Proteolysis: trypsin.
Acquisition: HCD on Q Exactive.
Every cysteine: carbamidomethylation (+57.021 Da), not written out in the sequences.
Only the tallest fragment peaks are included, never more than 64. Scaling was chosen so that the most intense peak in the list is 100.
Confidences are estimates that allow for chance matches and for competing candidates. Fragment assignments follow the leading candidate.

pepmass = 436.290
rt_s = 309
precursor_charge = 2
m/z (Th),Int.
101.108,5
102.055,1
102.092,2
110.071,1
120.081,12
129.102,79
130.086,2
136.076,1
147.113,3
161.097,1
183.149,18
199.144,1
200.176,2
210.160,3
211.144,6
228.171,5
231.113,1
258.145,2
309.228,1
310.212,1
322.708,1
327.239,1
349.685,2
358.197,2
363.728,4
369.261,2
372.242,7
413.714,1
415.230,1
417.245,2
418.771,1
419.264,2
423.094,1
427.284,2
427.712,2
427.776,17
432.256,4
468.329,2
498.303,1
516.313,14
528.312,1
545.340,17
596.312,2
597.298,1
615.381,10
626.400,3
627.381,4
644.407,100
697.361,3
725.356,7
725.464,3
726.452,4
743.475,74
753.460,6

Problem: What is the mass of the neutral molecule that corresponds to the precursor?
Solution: With 1.00728 as the proton mass, (m/z − 1.00728) × 2 = 870.565 Da.

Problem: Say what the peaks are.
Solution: 101.108 a1 | 102.055 imm. E | 129.102 y1-18 | 130.086 y1-17 | 147.113 y1 | 199.144 internal VV | 200.176 a2 | 210.160 b2-18 | 211.144 b2-17 | 228.171 b2 | 258.145 y2-18 | 309.228 b3-18 | 310.212 b3-17 | 322.708 y5(2+) | 327.239 b3 | 363.728 y6-17(2+) | 369.261 internal VIR | 372.242 y6(2+) | 415.230 y3-17 | 427.284 precursor-18(2+) | 427.776 precursor-17(2+) | 432.256 y3 | 468.329 internal VVIR | 498.303 internal VIRE | 528.312 y4-17 | 545.340 y4 | 626.400 y5-18 | 627.381 y5-17 | 644.407 y5 | 725.464 b6 | 726.452 y6-17 | 743.475 y6

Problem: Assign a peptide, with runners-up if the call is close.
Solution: KVVIREK 99%